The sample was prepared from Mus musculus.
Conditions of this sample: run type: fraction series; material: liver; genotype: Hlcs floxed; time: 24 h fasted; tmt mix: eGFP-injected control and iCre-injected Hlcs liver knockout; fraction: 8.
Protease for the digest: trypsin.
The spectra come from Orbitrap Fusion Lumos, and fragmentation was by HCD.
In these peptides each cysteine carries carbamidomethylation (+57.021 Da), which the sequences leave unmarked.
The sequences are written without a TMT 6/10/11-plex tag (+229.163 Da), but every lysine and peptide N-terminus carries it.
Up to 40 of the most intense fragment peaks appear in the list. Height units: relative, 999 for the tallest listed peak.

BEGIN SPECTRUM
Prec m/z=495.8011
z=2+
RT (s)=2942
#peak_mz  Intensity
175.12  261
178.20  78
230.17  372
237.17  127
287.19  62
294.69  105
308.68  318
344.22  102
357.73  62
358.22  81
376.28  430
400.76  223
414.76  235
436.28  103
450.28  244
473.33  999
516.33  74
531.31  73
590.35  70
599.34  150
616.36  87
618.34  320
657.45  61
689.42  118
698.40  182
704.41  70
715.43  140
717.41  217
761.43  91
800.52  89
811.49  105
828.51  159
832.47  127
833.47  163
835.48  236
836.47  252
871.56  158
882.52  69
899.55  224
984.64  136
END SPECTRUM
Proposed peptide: GPFSVVR - fairly confident, 90%
Calculated monoisotopic mass: 989.5861 Da
Precursor mass error: +1.6 ppm
Bonds covered: 5 of 6
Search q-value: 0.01
Taxon: Mus musculus
Observed mass: 989.588 Da
Fragment assignments: y1+ 175.12, y6+ 704.41, b1+ 287.19, b3+ 531.31, b4+ 618.34, b5+ 717.41, a4+ 590.35, a5+ 689.42, intact tag 230.17